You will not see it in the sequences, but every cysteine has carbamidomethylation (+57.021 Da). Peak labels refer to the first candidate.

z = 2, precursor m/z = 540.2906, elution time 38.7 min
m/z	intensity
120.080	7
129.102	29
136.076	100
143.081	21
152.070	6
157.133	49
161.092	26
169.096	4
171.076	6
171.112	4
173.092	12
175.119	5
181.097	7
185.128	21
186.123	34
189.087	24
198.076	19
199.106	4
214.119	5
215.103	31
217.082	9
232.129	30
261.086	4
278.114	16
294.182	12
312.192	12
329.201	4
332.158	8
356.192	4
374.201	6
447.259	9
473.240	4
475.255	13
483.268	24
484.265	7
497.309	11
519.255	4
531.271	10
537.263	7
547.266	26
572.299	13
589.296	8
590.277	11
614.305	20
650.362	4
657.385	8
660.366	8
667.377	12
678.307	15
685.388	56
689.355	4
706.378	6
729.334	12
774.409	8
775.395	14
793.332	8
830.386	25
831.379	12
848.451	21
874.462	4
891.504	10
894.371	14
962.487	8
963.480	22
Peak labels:
232.129 → y2
706.378 → y6
189.087 → b2
374.201 → b4
572.299 → b6
685.388 → b7
848.451 → b8
962.487 → b9
214.119 → y2-18
215.103 → y2-17
689.355 → y6-17
874.462 → y8-17
171.076 → b2-18
356.192 → b4-18
667.377 → b7-18
473.240 → b9-17^2+
161.092 → a2
294.182 → internal PTL-18
312.192 → internal PTL
475.255 → internal PTLY
589.296 → internal PTLYN
136.076 → imm. Y
Peptide: STGKPTLYNV
Match confidence: 99%
Calculated mass: 1078.5659 Da; Precursor mass error: +0.7 ppm; Matched intensity: 42%; From protein: Immunoglobulin mu heavy chain (P0DOX6); Protein positions: 555-564; Measured neutral mass: 1078.567 Da; Order not shown by the fragments: S1-T2, G3-K4, P5-T6

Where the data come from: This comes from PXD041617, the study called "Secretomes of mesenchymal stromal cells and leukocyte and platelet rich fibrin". The sample was prepared from Homo sapiens. Peptides were produced with trypsin as the protease. Mass spectrometer: LTQ Orbitrap Elite. Fragmentation method: HCD.